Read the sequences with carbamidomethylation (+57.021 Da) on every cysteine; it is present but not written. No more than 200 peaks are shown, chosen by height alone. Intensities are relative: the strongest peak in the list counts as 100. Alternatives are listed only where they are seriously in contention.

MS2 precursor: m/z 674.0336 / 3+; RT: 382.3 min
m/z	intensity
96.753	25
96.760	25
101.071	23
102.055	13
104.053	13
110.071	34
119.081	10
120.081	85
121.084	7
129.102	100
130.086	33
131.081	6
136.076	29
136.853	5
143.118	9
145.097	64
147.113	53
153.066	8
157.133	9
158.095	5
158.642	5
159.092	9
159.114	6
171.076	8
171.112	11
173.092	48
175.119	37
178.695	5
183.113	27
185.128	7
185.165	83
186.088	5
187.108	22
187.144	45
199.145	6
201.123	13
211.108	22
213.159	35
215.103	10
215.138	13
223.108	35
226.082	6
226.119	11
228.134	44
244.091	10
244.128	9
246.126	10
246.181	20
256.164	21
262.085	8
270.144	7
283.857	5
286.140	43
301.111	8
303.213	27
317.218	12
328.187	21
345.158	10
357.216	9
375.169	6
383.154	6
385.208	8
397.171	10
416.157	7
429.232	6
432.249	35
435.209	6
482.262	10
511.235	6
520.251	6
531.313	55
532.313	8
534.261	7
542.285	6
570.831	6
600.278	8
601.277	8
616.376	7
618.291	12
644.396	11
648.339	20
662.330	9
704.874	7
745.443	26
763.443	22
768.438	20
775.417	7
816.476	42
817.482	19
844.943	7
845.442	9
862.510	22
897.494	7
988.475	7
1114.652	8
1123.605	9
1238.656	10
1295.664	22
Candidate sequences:
* LNEGVVIGDGGFVFALEKR (99%)
Elemental formula: C92H146N24O27
Monoisotopic mass: 2019.0789 Da
Precursor error: +0.0 ppm
Backbone bonds with an ion: 11 of 18
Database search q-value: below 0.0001
From protein: Hcy-binding domain-containing protein (TRIADDRAFT_63716, B3RR62)
Observed mass: 2019.079 Da
Fragment matches:
102.055: imm(E)
120.081: imm(F)
121.084: imm(F) M+1
158.095: y1-17
175.119: y1
211.108: b2-17
228.134: b2
256.164: internal GVV
286.140: internal EGV
301.111: internal NEG
303.213: y2
385.208: internal EGVV
397.171: b4-17
432.249: y3
616.376: y5
648.339: y12^2
704.874: y13^2
745.443: y6-18
763.443: y6
862.510: y7
1123.605: y10
1238.656: y11
1295.664: y12

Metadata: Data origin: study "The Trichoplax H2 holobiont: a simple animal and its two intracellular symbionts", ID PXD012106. Species: Trichoplax sp. H2. The sample: material: whole animals. Enzyme used for proteolysis: trypsin. These are HCD spectra acquired on Q Exactive.